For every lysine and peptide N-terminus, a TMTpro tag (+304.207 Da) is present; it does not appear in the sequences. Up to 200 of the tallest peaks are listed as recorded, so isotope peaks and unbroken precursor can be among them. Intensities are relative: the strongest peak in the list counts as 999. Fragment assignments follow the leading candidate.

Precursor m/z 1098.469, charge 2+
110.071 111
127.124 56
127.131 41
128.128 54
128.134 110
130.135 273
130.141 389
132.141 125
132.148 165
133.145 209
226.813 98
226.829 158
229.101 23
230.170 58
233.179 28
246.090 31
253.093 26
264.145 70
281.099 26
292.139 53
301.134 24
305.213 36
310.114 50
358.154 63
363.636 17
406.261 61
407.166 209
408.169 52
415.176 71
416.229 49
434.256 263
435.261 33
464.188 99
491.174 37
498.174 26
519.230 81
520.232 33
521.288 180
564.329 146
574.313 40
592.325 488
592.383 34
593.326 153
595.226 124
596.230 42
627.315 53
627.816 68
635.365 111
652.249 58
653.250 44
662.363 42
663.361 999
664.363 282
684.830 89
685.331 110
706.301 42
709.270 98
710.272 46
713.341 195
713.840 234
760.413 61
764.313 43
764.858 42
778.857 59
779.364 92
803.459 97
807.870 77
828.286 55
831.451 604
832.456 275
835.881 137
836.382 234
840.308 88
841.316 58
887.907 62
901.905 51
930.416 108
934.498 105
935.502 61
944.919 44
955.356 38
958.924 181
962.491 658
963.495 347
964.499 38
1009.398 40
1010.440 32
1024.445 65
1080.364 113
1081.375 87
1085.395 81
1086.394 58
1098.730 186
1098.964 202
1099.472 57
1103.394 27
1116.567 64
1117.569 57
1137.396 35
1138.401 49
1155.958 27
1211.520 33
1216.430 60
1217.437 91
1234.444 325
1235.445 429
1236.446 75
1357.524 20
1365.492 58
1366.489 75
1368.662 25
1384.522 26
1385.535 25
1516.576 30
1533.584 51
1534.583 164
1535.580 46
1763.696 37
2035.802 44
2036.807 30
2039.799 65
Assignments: 281.099 -> y2 +MM | 828.286 -> y9 | 1080.364 -> y11 +HD | 1137.396 -> y12 +G | 1234.444 -> y13 +P | 1365.492 -> y14 +M | 1533.584 -> y16 +PA | 434.256 -> b1 +E | 521.288 -> b2 +S | 592.325 -> b3 +A | 663.361 -> b4 +A | 760.413 -> b5 +P | 831.451 -> b6 +A | 962.491 -> b7 +M | 1116.567 -> b9 +PG | 627.315 -> b10++ +H | 1368.662 -> b11 +D | 684.830 -> b11++ | 713.341 -> b12++ +G | 778.857 -> b13++ +M | 835.881 -> b15++ +GG | 1216.430 -> y13-H2O | 574.313 -> b3-H2O | 406.261 -> a1 | 564.329 -> a3 | 635.365 -> a4 | 803.459 -> a6 | 934.498 -> a7 | 229.101 -> int. MP | 246.090 -> int. GMG | 253.093 -> int. HD | 292.139 -> int. PGH | 310.114 -> int. GHD | 407.166 -> int. PGHD | 464.188 -> int. PGHDG | 595.226 -> int. PGHDGM | 110.071 -> imm(H) | 305.213 -> intact tag | 127.124 -> reporter ion | 127.131 -> reporter ion | 128.128 -> reporter ion | 128.134 -> reporter ion | 130.135 -> reporter ion | 130.141 -> reporter ion | 132.141 -> reporter ion | 132.148 -> reporter ion | 133.145 -> reporter ion | 408.169 -> int. PGHD iso1 | 435.261 -> b1 iso1 | 593.326 -> b3 iso1 | 596.230 -> int. PGHDGM iso1 | 627.816 -> b10++ iso1 | 664.363 -> b4 iso1 | 685.331 -> b11++ iso1 | 713.840 -> b12++ iso1 | 779.364 -> b13++ iso1 | 832.456 -> b6 iso1 | 836.382 -> b15++ iso1 | 935.502 -> a7 iso1 | 963.495 -> b7 iso1 | 964.499 -> b7 iso2 | 1081.375 -> y11 iso1 | 1117.569 -> b9 iso1 | 1235.445 -> y13 iso1 | 1236.446 -> y13 iso2 | 1366.489 -> y14 iso1
Suggested sequence: ESAAPAMPGHDGMGGMGGMM
Reliability: near certain
Next best: none
Molecular formula: C82[13C]7H143N23[15N]2O29S5 | Monoisotopic mass: 2194.9263 Da | Share of listed intensity explained: 75% | Bond coverage: 15 of 19 | Species: Bdellovibrio bacteriovorus | Residues the ladder does not order: M16-G18

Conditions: organism=Bdellovibrio bacteriovorus HD100. Experimental condition: strain: HD100 and K-12 MG1655; material: cell pellet; genotype: wild type; medium: Ca/HEPES buffer. Digest: trypsin. The instrument used was Orbitrap Fusion Lumos.